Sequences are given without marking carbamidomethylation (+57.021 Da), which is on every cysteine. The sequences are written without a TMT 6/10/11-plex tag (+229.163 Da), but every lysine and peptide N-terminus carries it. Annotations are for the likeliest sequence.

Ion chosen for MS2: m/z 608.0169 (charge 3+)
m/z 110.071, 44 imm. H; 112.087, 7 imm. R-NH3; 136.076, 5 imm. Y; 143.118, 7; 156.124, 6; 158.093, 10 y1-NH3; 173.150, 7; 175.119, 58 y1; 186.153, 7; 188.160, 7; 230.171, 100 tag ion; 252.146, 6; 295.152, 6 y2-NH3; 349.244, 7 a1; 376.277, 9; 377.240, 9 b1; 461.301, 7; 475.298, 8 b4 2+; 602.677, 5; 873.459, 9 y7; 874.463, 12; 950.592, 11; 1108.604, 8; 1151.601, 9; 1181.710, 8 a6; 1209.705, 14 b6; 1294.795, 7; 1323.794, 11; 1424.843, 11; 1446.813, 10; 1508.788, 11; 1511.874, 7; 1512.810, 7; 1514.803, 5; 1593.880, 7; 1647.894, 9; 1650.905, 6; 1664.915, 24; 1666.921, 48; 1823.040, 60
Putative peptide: FTNKPYLTSHR (fairly confident)
Calculated mass: 1821.0303 Da
Share of listed intensity explained: 47%
Backbone bonds with an ion: 4 of 10
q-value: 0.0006
From protein: DNA-binding protein REPIN1 (REPIN1, Q9BWE0)
Protein positions: 273-283
Protein's organism: Homo sapiens
Measured neutral mass: 1821.029 Da
Order not fixed by the main ion series: T2-K4, P5-Y6, L7-H10

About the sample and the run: Source species: Homo sapiens. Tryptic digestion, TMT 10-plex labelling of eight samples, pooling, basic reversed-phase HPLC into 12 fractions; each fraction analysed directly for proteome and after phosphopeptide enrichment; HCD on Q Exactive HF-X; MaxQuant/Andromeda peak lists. Sample conditions: strain: iPSC line with NKX2-1 GFP and SFTPC tdTomato reporters; material: iPSC-derived alveolar epithelial type 2 cells; genotype: doxycycline-inducible KRAS G12D in AAVS1; extract: whole proteome; tmt mix: doxycycline vs vehicle. Proteins were proteolysed with trypsin. Measurements were performed with Q Exactive HF-X as the instrument. The software merged each recognised isotope cluster into one peak at charge 1.